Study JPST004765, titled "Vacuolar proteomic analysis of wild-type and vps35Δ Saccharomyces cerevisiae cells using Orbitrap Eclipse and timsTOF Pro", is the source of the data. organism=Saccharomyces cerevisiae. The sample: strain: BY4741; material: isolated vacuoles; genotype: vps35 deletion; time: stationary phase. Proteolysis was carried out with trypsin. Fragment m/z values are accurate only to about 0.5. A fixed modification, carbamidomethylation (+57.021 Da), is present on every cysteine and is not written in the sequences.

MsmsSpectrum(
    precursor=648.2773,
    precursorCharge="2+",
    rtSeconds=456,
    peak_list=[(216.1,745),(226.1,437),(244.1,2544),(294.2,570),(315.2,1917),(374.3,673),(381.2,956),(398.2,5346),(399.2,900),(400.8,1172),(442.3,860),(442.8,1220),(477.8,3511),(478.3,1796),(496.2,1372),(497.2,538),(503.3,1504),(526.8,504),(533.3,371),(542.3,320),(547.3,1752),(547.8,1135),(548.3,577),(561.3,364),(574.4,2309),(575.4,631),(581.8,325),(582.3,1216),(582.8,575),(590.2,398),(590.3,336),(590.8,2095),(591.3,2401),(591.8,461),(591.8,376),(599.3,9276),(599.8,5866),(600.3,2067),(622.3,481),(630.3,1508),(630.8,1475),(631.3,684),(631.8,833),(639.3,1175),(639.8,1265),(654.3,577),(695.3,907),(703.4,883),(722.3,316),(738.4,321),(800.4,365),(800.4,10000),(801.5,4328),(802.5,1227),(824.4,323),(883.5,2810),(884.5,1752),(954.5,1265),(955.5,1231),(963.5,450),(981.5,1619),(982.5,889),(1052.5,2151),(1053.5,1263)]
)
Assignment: NEAT(+79.97)PEAEQVK 0.99
Modifications: phosphorylation on T4
Calculated mass: 1294.5442 Da
Backbone bonds with an ion: 8 of 10
Organism: Saccharomyces cerevisiae
Measured neutral mass: 1294.540 Da
Explained peaks: 800.4: y7, 599.3: parent-H3PO4 2+, 398.2: b4-H3PO4, 801.5: y7 iso1, 477.8: y9-H3PO4 2+, 883.5: y8-H3PO4, 244.1: b2, 591.3: y10 2+, 574.4: y5, 1052.5: y9, 315.2: b3, 884.5: y8-H3PO4 iso1, 981.5: y8, 503.3: y4, 496.2: b4, 954.5: y9-H3PO4, 1053.5: y9 iso1, 639.3: parent-H2O 2+, 400.8: y7 2+, 695.3: b7-H3PO4, 399.2: b4-H3PO4 iso1, 982.5: y8 iso1, 703.4: y6, 442.3: y8-H3PO4 2+, 216.1: a2, 374.3: y3, 497.2: b4 iso1, 526.8: y9 2+, 963.5: y8-H2O, 226.1: b2-H2O, 824.4: b8-H3PO4, 542.3: y10-H3PO4 2+, 722.3: b6